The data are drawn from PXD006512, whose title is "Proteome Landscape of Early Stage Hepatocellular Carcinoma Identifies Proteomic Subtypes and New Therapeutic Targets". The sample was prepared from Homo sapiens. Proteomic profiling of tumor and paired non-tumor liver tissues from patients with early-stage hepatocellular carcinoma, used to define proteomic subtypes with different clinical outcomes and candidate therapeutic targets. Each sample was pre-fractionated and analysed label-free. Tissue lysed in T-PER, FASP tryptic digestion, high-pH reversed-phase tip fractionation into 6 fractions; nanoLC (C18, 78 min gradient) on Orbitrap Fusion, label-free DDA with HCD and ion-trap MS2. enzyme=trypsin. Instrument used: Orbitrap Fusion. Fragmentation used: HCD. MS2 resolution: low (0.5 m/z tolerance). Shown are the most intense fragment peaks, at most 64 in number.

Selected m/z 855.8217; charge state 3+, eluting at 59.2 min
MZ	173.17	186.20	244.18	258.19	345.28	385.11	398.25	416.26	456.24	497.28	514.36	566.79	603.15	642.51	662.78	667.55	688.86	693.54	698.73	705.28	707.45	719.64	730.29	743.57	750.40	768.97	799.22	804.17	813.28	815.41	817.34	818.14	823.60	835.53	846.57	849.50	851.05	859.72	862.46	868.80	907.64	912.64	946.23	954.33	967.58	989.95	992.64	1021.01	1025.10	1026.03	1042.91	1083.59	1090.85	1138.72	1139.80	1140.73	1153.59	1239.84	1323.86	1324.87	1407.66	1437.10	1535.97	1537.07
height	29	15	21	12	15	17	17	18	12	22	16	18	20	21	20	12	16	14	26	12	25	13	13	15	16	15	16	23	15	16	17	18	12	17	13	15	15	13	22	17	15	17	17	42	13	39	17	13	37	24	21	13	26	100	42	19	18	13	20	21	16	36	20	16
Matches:
- TAAC[Carbamidomethyl]LAAGNTVVIK[Carbamidomethyl]PAQVTPLTALK - moderate
Observed mass: 2564.443 Da
Peak annotations: 1138.72 y11, 954.33 y18++, 1139.80 y11 M+1, 989.95 y19++, 1025.10 y20++, 1437.10 y13, 173.17 b2, 862.46 b17++, 642.51 y6, 244.18 b3, 1324.87 y12 M+1, 1323.86 y12, 1535.97 y14, 662.78 y12++, 1153.59 b23++, 818.14 y15++, 868.80 y16++, 1537.07 y14 M+1, 743.57 y7, 859.72 y16-H2O++